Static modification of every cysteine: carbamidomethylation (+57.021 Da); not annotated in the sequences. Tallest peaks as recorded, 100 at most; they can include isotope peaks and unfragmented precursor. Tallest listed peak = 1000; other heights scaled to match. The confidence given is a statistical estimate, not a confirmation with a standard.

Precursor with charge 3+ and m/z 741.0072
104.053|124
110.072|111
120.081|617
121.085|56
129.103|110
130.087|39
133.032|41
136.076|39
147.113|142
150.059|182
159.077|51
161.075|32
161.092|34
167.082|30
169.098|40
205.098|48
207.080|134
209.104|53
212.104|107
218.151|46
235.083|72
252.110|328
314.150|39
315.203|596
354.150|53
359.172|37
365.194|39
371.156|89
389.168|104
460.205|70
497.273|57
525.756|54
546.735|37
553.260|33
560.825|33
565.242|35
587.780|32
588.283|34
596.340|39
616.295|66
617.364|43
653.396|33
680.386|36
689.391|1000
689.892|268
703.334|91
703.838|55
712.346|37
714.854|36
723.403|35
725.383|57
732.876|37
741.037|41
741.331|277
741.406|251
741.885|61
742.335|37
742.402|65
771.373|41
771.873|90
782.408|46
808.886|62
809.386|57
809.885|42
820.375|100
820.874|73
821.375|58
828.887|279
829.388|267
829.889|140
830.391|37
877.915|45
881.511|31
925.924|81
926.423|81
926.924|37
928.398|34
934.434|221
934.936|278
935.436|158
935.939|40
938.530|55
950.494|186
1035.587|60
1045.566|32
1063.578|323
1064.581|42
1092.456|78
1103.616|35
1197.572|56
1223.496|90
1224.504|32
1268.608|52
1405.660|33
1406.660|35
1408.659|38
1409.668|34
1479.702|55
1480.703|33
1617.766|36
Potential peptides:
#1 NHHAGVICERPGVNDPNFGM: 99%
PTMs: only the fixed ones
Mass error: +2.0 ppm
Backbone bonds with an ion: 11 of 19
Measured neutral mass: 2220.000 Da
Specificity: one end was not made by the enzyme
Stretches of unproven order: N1-H2, G5-V6, C8-R10, P11-N14, P16-N17
What each peak is: 104.05: Imm-M; 110.07: Imm-H; 120.08: Imm-F; 121.09: Imm-F isotope; 150.06: y1; 207.08: y2; 235.08: b2-NH3; 252.11: b2; 354.15: y3; 359.17: PNF internal; 365.19: b7 2+; 371.16: b3-H2O; 389.17: b3; 460.21: b4; 565.24: y5; 587.78: b10 2+; 588.28: b10 2+ isotope; 616.30: b6; 712.35: b7-NH3; 771.37: b14 2+; 820.38: b15-NH3 2+; 820.87: b15-NH3 2+ isotope; 821.38: b15-NH3 2+ 2nd isotope; 828.89: b15 2+; 829.39: b15 2+ isotope; 829.89: b15 2+ 2nd isotope; 830.39: b15 2+ 3rd isotope; 925.92: b17-NH3 2+; 926.42: b17-NH3 2+ isotope; 926.92: b17-NH3 2+ 2nd isotope; 934.43: b17 2+; 934.94: b17 2+ isotope; 935.44: b17 2+ 2nd isotope; 935.94: b17 2+ 3rd isotope

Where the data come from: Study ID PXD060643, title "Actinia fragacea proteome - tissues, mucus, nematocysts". Sample origin: Actinia fragacea. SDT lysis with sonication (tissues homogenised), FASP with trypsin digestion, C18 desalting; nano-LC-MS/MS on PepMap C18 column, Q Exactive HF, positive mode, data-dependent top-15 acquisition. Sample details: extract: SDT buffer protein extract, trypsin digest. Protease used: trypsin. The peptide ions were fragmented by HCD; the mass spectrometer was Q Exactive HF.